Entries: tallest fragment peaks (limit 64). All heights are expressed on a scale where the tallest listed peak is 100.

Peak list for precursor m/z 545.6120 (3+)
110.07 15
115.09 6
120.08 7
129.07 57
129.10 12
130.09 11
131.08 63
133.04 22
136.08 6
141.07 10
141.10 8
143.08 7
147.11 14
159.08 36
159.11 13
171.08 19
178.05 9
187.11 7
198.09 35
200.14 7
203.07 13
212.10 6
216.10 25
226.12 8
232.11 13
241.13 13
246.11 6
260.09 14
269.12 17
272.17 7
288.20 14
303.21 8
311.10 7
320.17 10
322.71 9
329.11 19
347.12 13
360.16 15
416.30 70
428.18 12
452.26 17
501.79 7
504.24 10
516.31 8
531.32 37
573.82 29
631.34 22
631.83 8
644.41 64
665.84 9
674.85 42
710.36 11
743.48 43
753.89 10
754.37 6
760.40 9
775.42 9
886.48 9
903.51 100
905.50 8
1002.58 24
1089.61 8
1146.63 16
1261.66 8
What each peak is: 129.07 [b2] | 129.10 [y1-H2O] | 130.09 [y1-NH3] | 131.08 [AS-CO internal] | 133.04 [immonium C(cam)] | 141.07 [AS-H2O internal] | 147.11 [y1] | 159.08 [AS internal] | 159.11 [SV-CO internal] | 187.11 [SV internal] | 198.09 [b3-H2O] | 200.14 [y3-NH3 2+] | 203.07 [SD internal] | 216.10 [b3] | 246.11 [SAS internal] | 260.09 [SDG internal] | 269.12 [b4-H2O] | 303.21 [y2] | 322.71 [y5 2+] | 416.30 [y3] | 452.26 [y7 2+] | 501.79 [y8 2+] | 531.32 [y4] | 573.82 [y10 2+] | 631.34 [y11 2+] | 644.41 [y5] | 665.84 [y12-H2O 2+] | 674.85 [y12 2+] | 710.36 [y13 2+] | 743.48 [y6] | 753.89 [y14 2+] | 886.48 [y7-NH3] | 903.51 [y7] | 1002.58 [y8] | 1089.61 [y9] | 1146.63 [y10] | 1261.66 [y11]
Assignment: GASASDGSVC(cam)VLDLRK (prob. 0.99)
Calculated monoisotopic mass: 1633.8094 Da | Share of listed intensity explained: 77% | Precursor neutral mass: 1633.814 Da | Peptide ends: one end was not made by the enzyme

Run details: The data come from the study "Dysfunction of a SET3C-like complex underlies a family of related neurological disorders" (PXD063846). The sample was prepared from Mus musculus. The sample was digested using trypsin. Fragmentation method: HCD.